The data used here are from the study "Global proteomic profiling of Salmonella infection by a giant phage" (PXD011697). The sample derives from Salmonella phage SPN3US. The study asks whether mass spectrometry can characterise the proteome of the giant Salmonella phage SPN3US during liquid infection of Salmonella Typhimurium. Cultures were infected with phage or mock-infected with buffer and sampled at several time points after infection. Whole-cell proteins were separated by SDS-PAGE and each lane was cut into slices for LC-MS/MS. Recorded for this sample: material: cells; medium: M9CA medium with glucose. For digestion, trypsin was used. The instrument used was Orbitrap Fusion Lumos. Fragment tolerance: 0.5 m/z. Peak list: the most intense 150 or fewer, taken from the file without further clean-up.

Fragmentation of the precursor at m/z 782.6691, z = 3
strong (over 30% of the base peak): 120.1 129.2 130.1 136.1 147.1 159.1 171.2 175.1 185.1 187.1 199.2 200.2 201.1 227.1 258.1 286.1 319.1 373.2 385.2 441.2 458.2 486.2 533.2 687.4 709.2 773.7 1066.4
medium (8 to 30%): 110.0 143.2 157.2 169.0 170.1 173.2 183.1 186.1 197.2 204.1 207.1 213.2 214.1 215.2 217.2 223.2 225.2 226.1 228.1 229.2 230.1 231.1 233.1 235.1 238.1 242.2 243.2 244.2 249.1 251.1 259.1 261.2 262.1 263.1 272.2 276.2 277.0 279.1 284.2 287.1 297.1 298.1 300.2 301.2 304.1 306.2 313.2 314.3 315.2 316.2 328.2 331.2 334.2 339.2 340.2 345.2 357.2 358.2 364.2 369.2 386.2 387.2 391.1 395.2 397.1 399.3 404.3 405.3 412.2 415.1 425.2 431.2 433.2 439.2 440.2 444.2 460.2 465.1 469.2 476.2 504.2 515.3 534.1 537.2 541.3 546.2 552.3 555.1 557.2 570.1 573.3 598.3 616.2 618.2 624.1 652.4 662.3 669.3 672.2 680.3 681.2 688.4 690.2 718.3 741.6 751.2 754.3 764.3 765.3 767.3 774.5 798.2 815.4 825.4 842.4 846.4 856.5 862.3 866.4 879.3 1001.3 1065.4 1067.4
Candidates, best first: {"EM[Oxidation]NIADYDAELWQAM[Oxidation]EQEK": "99%"}
Chemical formula: C99H148N24O38S2
Calculated mass: 2344.9828 Da
Explained intensity: 15%
Observed mass: 2344.985 Da
Labelled peaks: 129.2 [y1-H2O+]; 136.1 [imm Y]; 147.1 [y1+]; 159.1 [imm W]; 249.1 [a2+]; 276.2 [y2+]; 391.1 [b3+]; 404.3 [y3+]; 486.2 [b4-H2O+]; 504.2 [b4+]; 533.2 [y4+]; 680.3 [y5+]; 690.2 [b6+ or y11++]; 751.2 [y6+]; 879.3 [y7+]; 1065.4 [y8+]